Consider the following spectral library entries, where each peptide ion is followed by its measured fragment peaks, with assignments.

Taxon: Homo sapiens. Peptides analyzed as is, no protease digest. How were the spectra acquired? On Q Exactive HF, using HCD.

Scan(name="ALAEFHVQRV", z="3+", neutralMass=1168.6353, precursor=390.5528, mz_array=[84.045,86.097,102.055,110.072,120.081,129.102,132.102,141.066,143.118,149.024,155.082,157.134,159.077,167.034,169.098,173.092,175.087,185.129,187.072,197.129,201.087,212.874,249.160,258.109,270.156,284.125,286.176,319.691,341.212,355.209,393.224,402.246,442.249,443.731,456.247,493.265,497.235,501.315,638.375,785.444], intensity_array=[10,100,7,14,18,12,18,11,8,52,14,55,18,14,8,12,13,14,25,7,11,13,13,25,7,7,73,20,10,13,11,12,17,8,9,19,7,19,11,6], label=["imm(E-18)","imm(L/I)","imm(E)","imm(H)","imm(F)","","","","","","","a(2)","","","","internal AE-28","","b(2)","","","internal AE","","","","","","","y(5)(2+)","","","y(6)(2+)","y(3)","","","","y(8)(2+)","","y(4)","y(5)","y(6)"])
Match probability: 0.99